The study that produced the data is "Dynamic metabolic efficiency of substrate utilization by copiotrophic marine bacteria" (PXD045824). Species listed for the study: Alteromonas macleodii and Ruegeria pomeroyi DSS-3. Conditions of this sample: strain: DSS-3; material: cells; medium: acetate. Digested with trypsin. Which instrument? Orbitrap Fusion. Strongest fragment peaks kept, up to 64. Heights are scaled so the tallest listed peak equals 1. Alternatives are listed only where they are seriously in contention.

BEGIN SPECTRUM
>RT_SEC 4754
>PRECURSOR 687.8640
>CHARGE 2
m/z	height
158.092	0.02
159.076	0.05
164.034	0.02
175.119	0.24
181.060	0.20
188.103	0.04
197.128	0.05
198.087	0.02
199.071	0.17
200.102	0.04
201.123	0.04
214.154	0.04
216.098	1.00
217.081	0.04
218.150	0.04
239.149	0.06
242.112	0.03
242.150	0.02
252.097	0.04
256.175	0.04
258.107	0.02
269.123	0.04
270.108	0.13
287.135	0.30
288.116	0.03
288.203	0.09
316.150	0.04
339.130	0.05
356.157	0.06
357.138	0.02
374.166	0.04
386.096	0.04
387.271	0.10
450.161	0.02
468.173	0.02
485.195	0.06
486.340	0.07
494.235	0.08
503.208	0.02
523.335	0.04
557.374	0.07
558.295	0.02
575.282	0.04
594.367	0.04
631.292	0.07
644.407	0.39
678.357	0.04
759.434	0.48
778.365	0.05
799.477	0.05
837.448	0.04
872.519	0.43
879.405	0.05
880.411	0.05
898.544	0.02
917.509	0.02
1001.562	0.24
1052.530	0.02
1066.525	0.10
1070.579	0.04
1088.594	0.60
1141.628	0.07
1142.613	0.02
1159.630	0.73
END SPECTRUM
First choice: SQASEIDSAVVLR
Match probability: 99%
Other contenders: none found
PTMs: none | Calculated monoisotopic mass: 1373.7151 Da | Precursor mass error: -1.2 ppm | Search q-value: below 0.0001 | Protein: Efflux transporter, RND family, MFP subunit (SPO2331, Q5LR01) | Position in protein: 87-99 | Neutral mass: 1373.713 Da
Assignments: 158.092 y1-NH3; 159.076 internal AS; 175.119 y1; 188.103 a2; 198.087 b2-H2O; 199.071 b2-NH3; 200.102 internal QA; 216.098 b2; 217.081 internal SE; 269.123 b3-H2O; 270.108 b3-NH3; 287.135 b3; 288.203 y2; 316.150 internal IDS; 356.157 b4-H2O; 357.138 b4-NH3; 374.166 b4; 387.271 y3; 485.195 b5-H2O; 486.340 y4; 503.208 b5; 557.374 y5; 644.407 y6; 759.434 y7; 872.519 y8; 1001.562 y9; 1070.579 y10-H2O; 1088.594 y10; 1141.628 y11-H2O; 1142.613 y11-NH3; 1159.630 y11
Probably mixed in: VRPAVAQDGGDITFHGFDR, charge 3, m/z 686.68; its peaks: 256.175 b2; 494.235 y4; 523.335 b5; 594.367 b6; 631.292 y5; 778.365 y6; 879.405 y7; 1066.525 b11